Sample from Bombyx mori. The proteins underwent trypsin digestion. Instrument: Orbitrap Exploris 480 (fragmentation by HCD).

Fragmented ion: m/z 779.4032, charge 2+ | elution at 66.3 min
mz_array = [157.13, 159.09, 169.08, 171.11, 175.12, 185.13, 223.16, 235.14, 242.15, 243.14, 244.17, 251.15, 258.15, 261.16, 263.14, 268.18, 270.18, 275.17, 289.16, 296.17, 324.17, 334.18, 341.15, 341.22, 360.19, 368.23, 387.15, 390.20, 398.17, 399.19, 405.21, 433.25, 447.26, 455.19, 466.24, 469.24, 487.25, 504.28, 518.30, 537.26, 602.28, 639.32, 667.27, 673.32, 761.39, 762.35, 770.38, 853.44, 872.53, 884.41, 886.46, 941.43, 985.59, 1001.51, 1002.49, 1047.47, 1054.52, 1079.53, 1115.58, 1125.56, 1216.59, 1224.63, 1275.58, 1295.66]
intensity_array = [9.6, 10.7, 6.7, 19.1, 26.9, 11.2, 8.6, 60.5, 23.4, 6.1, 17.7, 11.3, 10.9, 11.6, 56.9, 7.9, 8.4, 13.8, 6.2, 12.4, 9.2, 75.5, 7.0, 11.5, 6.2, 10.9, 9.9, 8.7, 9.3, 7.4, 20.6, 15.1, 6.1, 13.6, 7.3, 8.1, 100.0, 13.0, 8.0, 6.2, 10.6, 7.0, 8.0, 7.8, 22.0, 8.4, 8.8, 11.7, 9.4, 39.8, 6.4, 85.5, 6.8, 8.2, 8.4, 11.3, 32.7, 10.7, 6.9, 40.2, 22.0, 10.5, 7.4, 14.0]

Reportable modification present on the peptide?
Nope.

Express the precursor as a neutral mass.
The m/z less the proton mass (1.00728), all multiplied by 2, is 1556.792 Da.

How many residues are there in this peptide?
15 residues long.

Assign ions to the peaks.
275.17: y2 +QK; 390.20: y3 +D; 487.25: y4 +P; 602.28: y5 +D; 673.32: y6 +A; 884.41: y8 +PN; 941.43: y9 +G; 1054.52: y10 +I; 1125.56: y11 +A; 1224.63: y12 +V; 1295.66: y13 +A; 263.14: b2 +YV; 334.18: b3 +A; 433.25: b4 +V; 504.28: b5 +A; 258.15: y2-NH3; 469.24: y4-H2O; 235.14: a2; 157.13: int. AI-CO; 171.11: int. VA; 185.13: int. AI; 242.15: int. AVA; 270.18: int. VAV; 341.15: int. PDQ; 341.22: int. VAVA; 398.17: int. PNAD

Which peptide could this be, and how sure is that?
YVAVAIGPNADPDQK
Confidence: very strong, 99%